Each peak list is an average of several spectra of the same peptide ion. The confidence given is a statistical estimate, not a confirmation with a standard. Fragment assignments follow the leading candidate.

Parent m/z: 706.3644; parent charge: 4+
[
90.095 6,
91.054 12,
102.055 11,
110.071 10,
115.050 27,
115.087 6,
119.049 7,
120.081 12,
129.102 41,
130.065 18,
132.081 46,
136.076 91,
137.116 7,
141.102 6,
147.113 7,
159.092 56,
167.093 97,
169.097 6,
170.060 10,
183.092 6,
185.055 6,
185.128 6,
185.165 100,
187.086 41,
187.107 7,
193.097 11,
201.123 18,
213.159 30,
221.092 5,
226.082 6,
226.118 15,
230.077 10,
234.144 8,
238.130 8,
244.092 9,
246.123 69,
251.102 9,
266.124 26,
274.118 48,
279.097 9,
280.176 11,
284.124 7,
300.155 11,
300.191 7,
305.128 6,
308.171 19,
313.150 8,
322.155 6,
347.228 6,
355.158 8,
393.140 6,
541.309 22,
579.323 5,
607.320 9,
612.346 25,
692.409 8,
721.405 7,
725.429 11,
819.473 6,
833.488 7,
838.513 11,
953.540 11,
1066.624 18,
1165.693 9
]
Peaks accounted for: 147.113 -> y1 | 234.144 -> y2 | 347.228 -> y3 | 541.309 -> y4 | 612.346 -> y5 | 725.429 -> y6 | 838.513 -> y7 | 280.176 -> y7^3+ | 953.540 -> y8 | 1066.624 -> y9 | 1165.693 -> y10 | 213.159 -> b2 | 300.191 -> b3 | 129.102 -> y1-H2O | 185.165 -> a2 | 393.140 -> int YDN | 102.055 -> E immonium | 110.071 -> H immonium | 136.076 -> Y immonium | 159.092 -> W immonium
Likeliest peptide: LVSWYDNETGYSNKVLDLIAH[Carbamidomethyl]ISK
How sure: 99%
Mods: carbamidomethylation on H21; Molecular formula: C128H196N32O40; Calculated mass: 2821.4287 Da; Share of listed intensity explained: 42%; Residues whose order the peaks leave open: L1-V2, W4-K14

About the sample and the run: The sample was sourced from Escherichia coli. Fragmentation = HCD.